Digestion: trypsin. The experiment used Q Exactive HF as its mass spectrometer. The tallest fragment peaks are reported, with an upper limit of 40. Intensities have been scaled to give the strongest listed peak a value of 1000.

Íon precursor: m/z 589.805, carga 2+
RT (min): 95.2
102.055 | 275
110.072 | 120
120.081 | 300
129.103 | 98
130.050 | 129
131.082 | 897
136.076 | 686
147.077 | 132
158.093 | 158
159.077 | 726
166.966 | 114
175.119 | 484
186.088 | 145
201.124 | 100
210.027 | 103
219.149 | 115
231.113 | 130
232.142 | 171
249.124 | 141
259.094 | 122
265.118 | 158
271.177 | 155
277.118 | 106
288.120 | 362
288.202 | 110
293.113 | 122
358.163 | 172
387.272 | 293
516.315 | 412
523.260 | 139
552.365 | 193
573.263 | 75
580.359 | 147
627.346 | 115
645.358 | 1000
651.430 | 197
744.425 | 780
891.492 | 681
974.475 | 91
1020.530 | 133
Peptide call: SAEFVEEVIR, near certain, 99%
Chemical formula: C52H83N13O18
Calculated monoisotopic mass: 1177.5979 Da
Backbone bonds with an ion: 8 of 9
Neutral mass: 1177.595 Da
Order not shown by the fragments: S1-A2
Assigned peaks: 645.358 y5; 131.082 a2; 744.425 y6; 159.077 b2; 891.492 y7; 175.119 y1; 516.315 y4; 288.120 b3; 120.081 Imm-F; 387.272 y3; 102.055 Imm-E; 358.163 int VEE; 158.093 y1-NH3; 271.177 y2-NH3; 249.124 int EF-CO; 1020.530 y8; 259.094 int EE; 627.346 y5-H2O; 288.202 y2; 277.118 int EF